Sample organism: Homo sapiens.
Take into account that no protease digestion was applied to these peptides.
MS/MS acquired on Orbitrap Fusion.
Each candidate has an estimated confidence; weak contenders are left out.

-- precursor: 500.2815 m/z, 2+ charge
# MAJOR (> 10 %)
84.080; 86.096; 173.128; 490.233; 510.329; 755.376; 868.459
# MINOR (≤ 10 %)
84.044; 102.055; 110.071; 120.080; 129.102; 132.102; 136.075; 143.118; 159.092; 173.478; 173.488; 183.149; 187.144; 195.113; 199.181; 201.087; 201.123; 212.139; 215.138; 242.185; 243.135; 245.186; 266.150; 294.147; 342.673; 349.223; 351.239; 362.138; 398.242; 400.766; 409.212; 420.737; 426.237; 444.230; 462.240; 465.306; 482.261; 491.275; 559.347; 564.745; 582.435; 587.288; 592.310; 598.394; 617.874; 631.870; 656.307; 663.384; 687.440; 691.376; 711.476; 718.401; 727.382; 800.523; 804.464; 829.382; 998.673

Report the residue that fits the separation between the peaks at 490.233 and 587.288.
A residue mass of 97.053, that of proline (P), matches the observed gap of 97.055.

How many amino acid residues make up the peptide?
9 amino acid residues.

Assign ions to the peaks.
y1 (132.102), y2 (245.186), y5 (510.329), b4 (490.233), b5 (587.288), b5++ (294.147), b6++ (342.673), b7 (755.376), b8 (868.459), b2-CH4SO (212.139), b4-CH4SO (426.237), b7-CH4SO (691.376), b8-CH4SO (804.464), a4 (462.240), a7 (727.382), parent-H2O++ (491.275), int PP (195.113), int PPA (266.150), int M[Oxidation]DV (362.138), immonium K-NH3 (84.080), immonium L/I (86.096)

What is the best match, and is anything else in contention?
KM[Oxidation]DVPPAIL
Certainty: 0.99

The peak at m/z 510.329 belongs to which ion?
The ion at m/z 510.329 is y5, corresponding to the last 5 residues (PPAIL), charge 1+.

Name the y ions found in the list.
y1, y2 and y5.

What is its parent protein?
Bifunctional 3'-5' exonuclease/ATP-dependent helicase WRN (WRN, Q14191), residues 1170 to 1178.

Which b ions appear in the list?
b4, b5, b6, b7 and b8.